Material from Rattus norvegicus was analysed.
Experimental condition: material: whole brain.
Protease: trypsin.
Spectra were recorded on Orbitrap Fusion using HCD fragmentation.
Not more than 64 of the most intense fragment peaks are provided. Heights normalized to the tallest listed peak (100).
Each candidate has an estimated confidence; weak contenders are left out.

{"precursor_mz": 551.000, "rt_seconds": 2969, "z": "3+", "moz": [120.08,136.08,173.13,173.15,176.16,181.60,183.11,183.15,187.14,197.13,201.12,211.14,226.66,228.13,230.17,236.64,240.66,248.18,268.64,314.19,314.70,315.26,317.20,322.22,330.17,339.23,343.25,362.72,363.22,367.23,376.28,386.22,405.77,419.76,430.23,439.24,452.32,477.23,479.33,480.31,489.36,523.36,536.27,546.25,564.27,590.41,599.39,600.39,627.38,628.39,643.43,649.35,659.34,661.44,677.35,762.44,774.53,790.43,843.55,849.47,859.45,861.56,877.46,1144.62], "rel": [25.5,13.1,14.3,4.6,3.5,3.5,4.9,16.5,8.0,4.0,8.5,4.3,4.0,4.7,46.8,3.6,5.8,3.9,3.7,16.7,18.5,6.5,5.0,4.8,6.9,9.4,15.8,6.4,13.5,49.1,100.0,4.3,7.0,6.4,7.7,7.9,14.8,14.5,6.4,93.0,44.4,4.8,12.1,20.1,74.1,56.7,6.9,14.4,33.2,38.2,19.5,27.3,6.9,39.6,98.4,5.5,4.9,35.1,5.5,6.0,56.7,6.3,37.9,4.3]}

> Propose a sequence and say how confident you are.
(+229.16)-SC(+57.02)SLLSLATIK(+229.16), 99%

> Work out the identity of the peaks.
173.13 (SL-CO internal), 183.11 (SL-H2O internal), 201.12 (SL internal), 230.17 (tag ion), 317.20 (b1), 322.22 (y4-H2O 2+), 376.28 (y1), 477.23 (b2), 489.36 (y2), 536.27 (a3), 546.25 (b3-H2O), 564.27 (b3), 590.41 (y3), 643.43 (y4-H2O), 649.35 (a4), 659.34 (b4-H2O), 661.44 (y4), 677.35 (b4), 762.44 (a5), 774.53 (y5), 790.43 (b5), 843.55 (y6-H2O), 849.47 (a6), 859.45 (b6-H2O), 861.56 (y6), 877.46 (b6), 1144.62 (b9-H2O)

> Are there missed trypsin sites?
None were missed.

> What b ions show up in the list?
b1, b2, b3, b4, b5 and b6.